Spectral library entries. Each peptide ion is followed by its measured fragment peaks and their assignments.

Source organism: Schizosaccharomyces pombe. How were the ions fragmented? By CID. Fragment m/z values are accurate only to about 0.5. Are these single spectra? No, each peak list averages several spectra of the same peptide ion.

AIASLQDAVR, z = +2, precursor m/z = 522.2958
157.10[9] a2 or y1-H2O
175.10[9] y1
185.10[14] b2
211.10[2]
229.20[2]
254.20[2]
256.20[8]
272.00[2]
274.20[9] y2
281.00[4]
282.00[5]
283.00[5]
284.00[4]
325.20[3] b4-H2O
343.10[7]
345.30[8] y3
351.30[5]
367.20[6]
386.10[2]
391.30[3]
394.50[3]
407.40[3]
408.80[3]
410.20[2]
411.20[2]
421.20[15] y8-H2O²⁺
423.20[2]
428.20[4]
430.40[37] y8²⁺
430.80[7]
433.10[6]
438.20[15] b5-H2O
439.10[4] b5-H2O iso1
442.90[2]
445.20[2]
450.30[2]
452.30[2]
454.10[2]
456.30[13] b5
458.40[3]
460.40[26] y4
461.40[3] y4 iso1
462.20[3]
469.20[3]
471.60[3]
478.20[3]
478.60[3]
480.60[3]
484.20[2]
485.90[4]
487.00[9] y9²⁺
492.10[5]
494.80[3]
495.50[4]
503.90[21]
506.00[11]
513.30[78] p-H2O²⁺
549.50[2]
566.30[3] b6-H2O
568.40[7]
569.30[4]
570.50[3]
572.30[2]
582.30[14]
584.30[7] b6
586.00[2]
588.30[71] y5
589.40[13] y5 iso1
596.40[2]
619.90[45]
642.10[2]
660.40[3]
663.30[4]
669.00[3]
681.20[2]
685.20[2]
699.20[4]
701.40[23] y6
702.50[4] y6 iso1
725.30[2]
741.30[2]
752.50[3] b8-H2O
770.40[7]
771.30[4]
780.60[3]
788.50[50] y7
789.60[12] y7 iso1
797.20[2]
798.40[3]
800.50[4]
801.10[2]
801.70[2]
825.20[2]
841.50[10] y8-H2O or a9
842.60[7]
851.50[4] b9-H2O
859.50[100] y8
860.50[25] y8 iso1
869.40[11] b9
870.30[5] b9 iso1
How sure: 99%

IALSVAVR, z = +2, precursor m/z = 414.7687
157.10[9] a2 or y1-H2O
174.90[4]
185.10[23] b2
194.90[1]
200.40[1]
201.30[1]
251.20[3]
253.20[10]
254.40[2]
255.10[1]
258.00[1]
260.60[1]
274.30[6] y2
285.10[1]
296.30[2]
298.20[7] b3
300.90[2]
302.20[2]
313.80[4]
314.80[1]
316.70[2]
322.80[12] y6²⁺
326.90[10]
327.90[1]
339.90[3]
345.40[25] y3
350.30[4]
353.30[4]
354.10[2]
355.10[2]
356.40[2]
367.00[3]
368.10[2]
369.30[2]
370.10[2]
371.20[4]
373.20[2]
376.10[2]
379.00[2]
383.10[2]
385.30[6] b4
386.00[4]
387.00[2]
388.60[4]
392.90[2]
394.00[1]
394.40[1]
396.30[10]
397.00[10]
398.10[3]
400.00[3]
402.20[6]
402.90[5]
405.50[51] p-H2O²⁺
406.40[10]
407.90[9]
408.70[3]
430.10[2]
438.30[2]
444.40[17] y4
445.60[2]
466.30[8] b5-H2O
471.50[1]
473.10[2]
476.90[2]
484.50[9] b5
485.30[3]
486.30[1]
496.70[2]
499.80[2]
501.30[1]
505.20[2]
506.50[1]
508.50[1]
509.30[2]
510.10[1]
513.50[2]
515.50[5]
517.00[3]
519.40[1]
523.30[1]
527.80[2]
531.40[41] y5
532.40[5] y5 iso1
537.30[3] b6-H2O
538.60[1]
543.40[2]
554.40[1]
555.50[3] b6
556.30[2]
570.60[2]
577.30[5]
586.40[1]
626.20[2]
636.40[3] b7-H2O
644.40[100] y6
645.50[18] y6 iso1
654.20[4]
715.50[11] y7
716.70[3]
How sure: 99%